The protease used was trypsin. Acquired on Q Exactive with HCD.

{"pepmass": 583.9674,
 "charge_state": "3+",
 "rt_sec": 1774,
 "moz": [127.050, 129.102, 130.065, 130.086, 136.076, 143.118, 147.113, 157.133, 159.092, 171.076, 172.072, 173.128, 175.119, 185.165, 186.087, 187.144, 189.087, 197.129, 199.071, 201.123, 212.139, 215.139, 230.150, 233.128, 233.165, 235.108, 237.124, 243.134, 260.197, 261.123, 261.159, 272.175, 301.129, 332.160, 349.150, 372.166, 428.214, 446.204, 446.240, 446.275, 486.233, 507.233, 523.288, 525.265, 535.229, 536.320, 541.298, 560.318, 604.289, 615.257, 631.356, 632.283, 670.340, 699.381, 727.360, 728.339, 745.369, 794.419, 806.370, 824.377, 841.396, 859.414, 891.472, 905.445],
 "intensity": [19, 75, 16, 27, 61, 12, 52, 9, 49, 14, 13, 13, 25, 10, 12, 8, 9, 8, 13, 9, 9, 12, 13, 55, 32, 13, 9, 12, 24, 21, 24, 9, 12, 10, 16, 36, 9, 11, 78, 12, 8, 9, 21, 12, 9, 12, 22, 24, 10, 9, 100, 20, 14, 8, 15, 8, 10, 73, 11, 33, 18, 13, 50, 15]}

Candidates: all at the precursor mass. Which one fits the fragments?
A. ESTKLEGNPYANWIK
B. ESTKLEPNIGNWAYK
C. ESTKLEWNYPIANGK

Choice A, ESTKLEGNPYANWIK.

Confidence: 99%
Fragment assignments:
y5	631.356
y7(2+)	446.240
y1-H2O	129.102
y6	794.419
immonium Y	136.076
int. PY-CO	233.128
y1	147.113
y7	891.472
immonium W	159.092
int. ANW	372.166
y1-NH3	130.086
y2	260.197
y4	560.318
b5-H2O	541.298
int. PY	261.123
int. PYANW	632.283
b8-H2O	841.396
int. YAN	349.150
b7-H2O	727.360
b6-H2O	670.340
b8	859.414
int. YA	235.108
int. TK	230.150
b2-H2O	199.071
int. GN	172.072
y3	446.275
int. LE-CO	215.139
int. LE	243.134
int. NW	301.129
int. AN	186.087
int. NPYA	446.204
int. PYA	332.160
b7	745.369
a2	189.087
int. TK-H2O	212.139
b4-H2O	428.214
int. YANW	535.229
b7-NH3	728.339